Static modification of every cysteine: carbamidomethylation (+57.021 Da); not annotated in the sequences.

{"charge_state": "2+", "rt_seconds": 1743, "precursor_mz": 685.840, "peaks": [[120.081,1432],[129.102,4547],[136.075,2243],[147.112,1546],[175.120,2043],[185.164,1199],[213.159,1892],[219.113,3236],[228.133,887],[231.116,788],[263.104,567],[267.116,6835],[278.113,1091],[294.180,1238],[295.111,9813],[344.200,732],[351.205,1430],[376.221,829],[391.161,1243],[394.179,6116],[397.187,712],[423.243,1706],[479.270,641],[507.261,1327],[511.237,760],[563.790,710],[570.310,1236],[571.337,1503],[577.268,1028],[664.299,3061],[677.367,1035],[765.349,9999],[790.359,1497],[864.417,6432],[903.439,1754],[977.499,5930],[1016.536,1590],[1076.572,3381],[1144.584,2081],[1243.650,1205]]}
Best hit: YMVLVTSSNSNR, 99%
Modifications: none | Chemical formula: C57H95N17O20S | Calculated monoisotopic mass: 1369.6660 Da | Backbone bonds with an ion: 7 of 11 | From protein: alpha-glucosidase (PSYICH_LOCUS2102, A0A9P0CI95) | Species: Psylliodes chrysocephalus | Neutral mass: 1369.665 Da | Residues whose order the peaks leave open: Y1-M2, S8-N11
What each peak is:
immonium Y 136.08
y1 175.12
internal VL-CO 185.16
internal VL 213.16
internal MV 231.12
a2 267.12
b2 295.11
internal MVL 344.20
b3 394.18
a4 479.27
b4 507.26
y5 577.27
y6 664.30
y7 765.35
y8 864.42
y9 977.50
y10 1076.57
Probable second peptide in the scan: KVQLIEEDLER, 2+, precursor 686.38. Ions: y6 790.36, y7 903.44, y9 1144.58, y10 1243.65

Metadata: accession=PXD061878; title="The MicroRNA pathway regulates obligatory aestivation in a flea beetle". The biological source of the sample is Psylliodes chrysocephalus. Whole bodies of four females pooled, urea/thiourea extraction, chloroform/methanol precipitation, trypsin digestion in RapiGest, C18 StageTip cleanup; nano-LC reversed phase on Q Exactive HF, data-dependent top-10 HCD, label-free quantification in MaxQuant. Experimental condition: material: whole body, adult females (pool of 4). Enzyme: trypsin. Fragmented using HCD.